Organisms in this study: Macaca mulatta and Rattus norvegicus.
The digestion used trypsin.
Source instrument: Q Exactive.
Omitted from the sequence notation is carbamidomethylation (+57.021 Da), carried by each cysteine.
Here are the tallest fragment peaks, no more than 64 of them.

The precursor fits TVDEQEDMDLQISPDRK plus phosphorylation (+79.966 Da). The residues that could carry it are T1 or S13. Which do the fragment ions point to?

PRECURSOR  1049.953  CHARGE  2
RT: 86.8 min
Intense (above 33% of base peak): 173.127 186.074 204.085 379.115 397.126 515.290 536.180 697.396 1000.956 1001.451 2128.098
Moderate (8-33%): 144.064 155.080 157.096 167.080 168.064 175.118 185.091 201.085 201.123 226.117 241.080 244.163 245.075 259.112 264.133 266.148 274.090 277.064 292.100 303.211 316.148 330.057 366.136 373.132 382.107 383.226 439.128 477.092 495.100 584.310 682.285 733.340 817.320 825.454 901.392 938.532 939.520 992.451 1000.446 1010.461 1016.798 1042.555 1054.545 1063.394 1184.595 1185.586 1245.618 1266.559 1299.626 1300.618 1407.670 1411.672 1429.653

The modified site is S13, giving TVDEQEDMDLQIS(+79.97)PDRK. Localization to S13 is in line with b2 at 201.123, b3 at 316.148 and b7 at 817.320; localization to T1 is not.

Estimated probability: 99%
Identified fragments:
- 173.127: a2
- 201.123: b2
- 303.211: y2
- 316.148: b3
- 373.132: internal DEQ
- 515.290: y4
- 536.180: internal S(+79.97)PDR
- 584.310: y5-H3PO4
- 682.285: y5
- 697.396: y6-H3PO4
- 817.320: b7
- 825.454: y7-H3PO4
- 938.532: y8-H3PO4
- 1000.956: precursor-H3PO4²⁺
- 1001.451: precursor-H3PO4²⁺ 13C
- 1063.394: b9
- 1184.595: y10-H3PO4
- 1299.626: y11-H3PO4